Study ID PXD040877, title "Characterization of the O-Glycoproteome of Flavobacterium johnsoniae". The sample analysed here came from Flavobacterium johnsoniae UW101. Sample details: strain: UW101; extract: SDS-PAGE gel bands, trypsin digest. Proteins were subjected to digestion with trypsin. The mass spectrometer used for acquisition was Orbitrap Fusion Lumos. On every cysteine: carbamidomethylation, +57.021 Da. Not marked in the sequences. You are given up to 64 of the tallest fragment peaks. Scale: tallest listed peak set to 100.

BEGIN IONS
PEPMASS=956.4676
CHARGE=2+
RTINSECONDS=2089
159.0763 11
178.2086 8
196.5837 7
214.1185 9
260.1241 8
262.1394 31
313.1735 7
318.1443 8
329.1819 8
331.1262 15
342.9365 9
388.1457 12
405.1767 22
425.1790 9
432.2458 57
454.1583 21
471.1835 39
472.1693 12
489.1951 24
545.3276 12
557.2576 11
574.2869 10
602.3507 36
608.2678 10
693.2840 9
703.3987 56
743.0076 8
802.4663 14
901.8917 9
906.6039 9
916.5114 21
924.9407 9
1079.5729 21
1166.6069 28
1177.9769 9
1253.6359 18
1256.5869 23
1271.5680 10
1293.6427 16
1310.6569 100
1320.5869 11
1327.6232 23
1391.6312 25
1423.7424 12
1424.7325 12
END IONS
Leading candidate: TGTNDIGSSYNVTGIGIDK (almost certain)
Modified residues: none
Precursor mass error: -0.8 ppm
Measured neutral mass: 1910.921 Da
Interpreted peaks: y2 (262.1394); y4 (432.2458); y5 (545.3276); y6 (602.3507); y7 (703.3987); y8 (802.4663); y9 (916.5114); y10 (1079.5729); y11 (1166.6069); y12 (1253.6359); y13 (1310.6569); y14 (1423.7424); b2 (159.0763); b3 (260.1241); b5 (489.1951); y13-NH3 (1293.6427); b5-H2O (471.1835); b5-NH3 (472.1693); NV internal (214.1185); TGIG internal (329.1819); TND internal (331.1262); GTND internal (388.1457)